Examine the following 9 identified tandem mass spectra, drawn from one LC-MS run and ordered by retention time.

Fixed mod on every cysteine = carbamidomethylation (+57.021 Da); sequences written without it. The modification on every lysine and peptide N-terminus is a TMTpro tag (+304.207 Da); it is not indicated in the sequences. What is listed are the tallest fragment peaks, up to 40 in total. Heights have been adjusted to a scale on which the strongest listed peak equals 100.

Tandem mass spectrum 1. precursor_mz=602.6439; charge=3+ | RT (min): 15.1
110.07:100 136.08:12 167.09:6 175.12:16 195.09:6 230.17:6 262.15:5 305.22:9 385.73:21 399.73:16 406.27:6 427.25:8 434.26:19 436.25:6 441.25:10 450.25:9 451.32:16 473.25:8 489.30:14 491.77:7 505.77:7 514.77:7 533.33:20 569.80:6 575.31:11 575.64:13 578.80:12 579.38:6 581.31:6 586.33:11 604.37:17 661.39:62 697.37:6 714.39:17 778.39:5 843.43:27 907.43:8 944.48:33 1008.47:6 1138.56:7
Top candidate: EVAGHTEQLQM[+15.9949]SR (0.99)
PTMs: oxidation on M11
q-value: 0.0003
Taxon: Homo sapiens
Measured neutral mass: 1804.910 Da
Peak labels:
110.07: imm. H
167.09: GH-CO internal
175.12: y1
195.09: GH internal
262.15: y2
305.22: tag ion
399.73: b5++
406.27: a1
434.26: b1
441.25: b6-H2O++
450.25: b6++
473.25: y4-CH4SO
505.77: b7-H2O++
514.77: b7++
533.33: b2
569.80: b8-H2O++
578.80: b8++
581.31: precursor-CH4SO+++
586.33: y5-CH4SO
604.37: b3
661.39: b4
714.39: y6-CH4SO
778.39: y6
843.43: y7-CH4SO
907.43: y7
944.48: y8-CH4SO
1008.47: y8
1138.56: y10-CH4SO

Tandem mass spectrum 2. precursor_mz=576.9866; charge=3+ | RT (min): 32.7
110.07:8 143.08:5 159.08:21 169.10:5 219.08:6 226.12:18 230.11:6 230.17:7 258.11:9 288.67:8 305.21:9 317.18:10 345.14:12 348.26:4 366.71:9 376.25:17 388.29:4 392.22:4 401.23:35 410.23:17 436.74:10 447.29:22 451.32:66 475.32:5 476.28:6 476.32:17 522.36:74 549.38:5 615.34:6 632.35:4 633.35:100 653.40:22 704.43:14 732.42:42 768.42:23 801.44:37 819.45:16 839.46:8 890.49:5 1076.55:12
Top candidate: AAEGVSAADMAK (0.99)
PTMs: only the fixed ones
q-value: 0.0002
Taxon: Homo sapiens
Measured neutral mass: 1727.938 Da
Peak labels:
143.08: AA internal
159.08: SA internal
230.11: SAA internal
258.11: AEG internal
305.21: tag ion
345.14: SAAD internal
348.26: a1
376.25: b1
447.29: b2
451.32: y1
522.36: y2
615.34: b4-H2O
633.35: b4
653.40: y3
704.43: a5
732.42: b5
768.42: y4
801.44: b6-H2O
819.45: b6
839.46: y5
890.49: b7
1076.55: b9

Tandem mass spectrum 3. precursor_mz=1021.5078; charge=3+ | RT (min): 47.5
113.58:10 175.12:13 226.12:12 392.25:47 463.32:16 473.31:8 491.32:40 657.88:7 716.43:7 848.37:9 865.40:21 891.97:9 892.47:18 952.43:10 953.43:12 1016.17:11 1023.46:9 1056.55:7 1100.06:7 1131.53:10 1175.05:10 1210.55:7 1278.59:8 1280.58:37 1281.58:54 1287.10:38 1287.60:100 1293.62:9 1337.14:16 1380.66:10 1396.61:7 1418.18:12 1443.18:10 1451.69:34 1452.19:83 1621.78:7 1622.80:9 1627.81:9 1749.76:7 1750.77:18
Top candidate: SVPQSGPTVRPQEDAWASPGAYGMGGR (0.90)
PTMs: only the fixed ones
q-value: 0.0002
Taxon: Homo sapiens
Measured neutral mass: 3061.502 Da
Peak labels:
175.12: y1
226.12: PGA internal
392.25: b1
463.32: a2
473.31: b2-H2O
491.32: b2
716.43: b4
848.37: y9-NH3
865.40: y9
891.97: b14++
892.47: b14++ 13C
952.43: y10
953.43: y18++
1023.46: y11
1280.58: y13
1281.58: y13 13C
1749.76: y17

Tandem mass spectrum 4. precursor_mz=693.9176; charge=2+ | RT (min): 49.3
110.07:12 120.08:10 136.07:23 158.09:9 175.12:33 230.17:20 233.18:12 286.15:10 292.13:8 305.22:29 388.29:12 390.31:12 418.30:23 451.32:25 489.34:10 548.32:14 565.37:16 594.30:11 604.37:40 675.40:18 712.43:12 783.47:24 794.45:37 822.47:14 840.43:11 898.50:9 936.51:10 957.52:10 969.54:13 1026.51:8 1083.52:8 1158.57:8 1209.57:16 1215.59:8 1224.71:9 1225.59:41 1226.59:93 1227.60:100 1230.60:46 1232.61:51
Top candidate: LADAFNK (0.99)
PTMs: only the fixed ones
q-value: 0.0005
Taxon: Homo sapiens
Measured neutral mass: 1385.821 Da
Peak labels:
120.08: imm. F
305.22: tag ion
390.31: a1
418.30: b1
451.32: y1
489.34: b2
565.37: y2
604.37: b3
675.40: b4
712.43: y3
783.47: y4
822.47: b5
898.50: y5
936.51: b6
969.54: y6

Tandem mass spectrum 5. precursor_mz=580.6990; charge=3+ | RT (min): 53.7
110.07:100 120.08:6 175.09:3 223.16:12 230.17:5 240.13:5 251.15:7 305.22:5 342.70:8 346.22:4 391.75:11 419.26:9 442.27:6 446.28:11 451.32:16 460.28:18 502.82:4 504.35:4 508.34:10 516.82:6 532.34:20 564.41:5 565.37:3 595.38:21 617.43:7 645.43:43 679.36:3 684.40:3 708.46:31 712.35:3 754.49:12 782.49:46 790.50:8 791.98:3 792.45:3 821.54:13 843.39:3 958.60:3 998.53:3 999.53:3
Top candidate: NLLHHILSGK (0.99)
PTMs: only the fixed ones
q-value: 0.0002
Measured neutral mass: 1739.075 Da
Peak labels:
110.07: imm. H
223.16: LH-CO internal
251.15: LH internal
305.22: tag ion
346.22: y4-NH3++
391.75: b4++
419.26: b1
451.32: y1
460.28: b5++
504.35: a2
508.34: y2
516.82: b6++
532.34: b2
595.38: y3
617.43: a3
645.43: b3
708.46: y4
754.49: a4
782.49: b4
821.54: y5
958.60: y6

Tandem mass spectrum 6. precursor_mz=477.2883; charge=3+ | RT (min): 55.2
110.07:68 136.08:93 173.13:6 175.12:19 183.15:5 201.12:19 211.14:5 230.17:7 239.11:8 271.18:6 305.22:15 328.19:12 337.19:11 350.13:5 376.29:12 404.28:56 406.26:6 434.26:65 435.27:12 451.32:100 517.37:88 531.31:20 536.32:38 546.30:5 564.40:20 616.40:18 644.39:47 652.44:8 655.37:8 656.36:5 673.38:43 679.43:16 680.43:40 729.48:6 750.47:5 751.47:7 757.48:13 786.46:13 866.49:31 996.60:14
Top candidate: EPLIHTFLR (0.99)
PTMs: only the fixed ones
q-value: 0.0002
Taxon: Homo sapiens
Measured neutral mass: 1428.843 Da
Peak labels:
110.07: imm. H
175.12: y1
183.15: PL-CO internal
211.14: PL internal
239.11: HT internal
271.18: y2-NH3
305.22: tag ion
328.19: y5-H2O++
337.19: y5++
406.26: a1
434.26: b1
435.27: y3
531.31: b2
536.32: y4
616.40: a3
644.39: b3
655.37: y5-H2O
656.36: y5-NH3
673.38: y5
729.48: a4
757.48: b4
786.46: y6
996.60: y8

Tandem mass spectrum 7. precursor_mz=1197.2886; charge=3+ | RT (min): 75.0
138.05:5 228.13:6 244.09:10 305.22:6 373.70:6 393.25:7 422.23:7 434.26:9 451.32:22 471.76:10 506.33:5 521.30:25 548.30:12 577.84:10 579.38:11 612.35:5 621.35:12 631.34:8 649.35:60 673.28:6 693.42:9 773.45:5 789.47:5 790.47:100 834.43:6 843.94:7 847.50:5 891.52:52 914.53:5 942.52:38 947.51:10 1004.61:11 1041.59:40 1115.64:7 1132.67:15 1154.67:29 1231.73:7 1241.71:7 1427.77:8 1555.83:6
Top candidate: ENTPPVVISADQMVNEDSQVQITPNQK (0.90)
PTMs: only the fixed ones
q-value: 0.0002
Taxon: Homo sapiens
Measured neutral mass: 3588.844 Da
Peak labels:
228.13: QV internal
244.09: DQ internal
305.22: tag ion
393.25: PPVV internal
434.26: b1
451.32: y1
506.33: PPVVI internal
548.30: b2
579.38: y2
621.35: a3
631.34: b3-H2O
649.35: b3
693.42: y3
773.45: y4-NH3
790.47: y4
891.52: y5
914.53: a6
942.52: b6
1004.61: y6
1041.59: b7
1115.64: y7-NH3
1132.67: y7
1154.67: b8
1231.73: y8
1241.71: b9
1427.77: b11
1555.83: b12

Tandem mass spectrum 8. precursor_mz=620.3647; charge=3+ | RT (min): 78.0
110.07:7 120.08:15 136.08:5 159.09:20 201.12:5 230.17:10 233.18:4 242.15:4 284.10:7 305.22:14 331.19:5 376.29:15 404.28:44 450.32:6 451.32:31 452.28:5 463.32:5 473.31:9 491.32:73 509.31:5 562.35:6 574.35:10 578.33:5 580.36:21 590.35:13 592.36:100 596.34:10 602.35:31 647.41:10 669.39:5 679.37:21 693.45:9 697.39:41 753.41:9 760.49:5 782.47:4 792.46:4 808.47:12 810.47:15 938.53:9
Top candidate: FGSTLQLDLEK (0.99)
PTMs: only the fixed ones
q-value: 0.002
Taxon: Homo sapiens
Measured neutral mass: 1858.072 Da
Peak labels:
120.08: imm. F
305.22: tag ion
451.32: y1
452.28: b1
509.31: b2
562.35: y2-H2O
578.33: b3-H2O
580.36: y2
596.34: b3
669.39: a4
679.37: b4-H2O
693.45: y3
697.39: b4
782.47: a5
792.46: b5-H2O
808.47: y4
810.47: b5
938.53: b6

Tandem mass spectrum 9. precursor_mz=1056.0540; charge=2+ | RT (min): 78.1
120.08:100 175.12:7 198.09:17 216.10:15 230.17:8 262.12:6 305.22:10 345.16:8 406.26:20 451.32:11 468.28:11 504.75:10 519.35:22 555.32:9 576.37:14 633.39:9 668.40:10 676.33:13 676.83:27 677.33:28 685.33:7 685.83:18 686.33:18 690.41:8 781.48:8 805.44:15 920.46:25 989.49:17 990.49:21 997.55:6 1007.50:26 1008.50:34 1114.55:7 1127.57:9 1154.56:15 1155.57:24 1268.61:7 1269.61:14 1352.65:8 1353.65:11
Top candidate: YSLLTDGSWDMSK (0.90)
PTMs: only the fixed ones
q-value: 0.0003
Taxon: Homo sapiens
Measured neutral mass: 2110.093 Da
Peak labels:
305.22: tag ion
451.32: y1
468.28: b1
555.32: b2
668.40: b3
781.48: b4
997.55: b6
1114.55: y7

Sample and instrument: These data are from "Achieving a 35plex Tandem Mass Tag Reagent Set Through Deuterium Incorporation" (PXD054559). Organism: Homo sapiens. Digest: trypsin. Fragmentation method: HCD.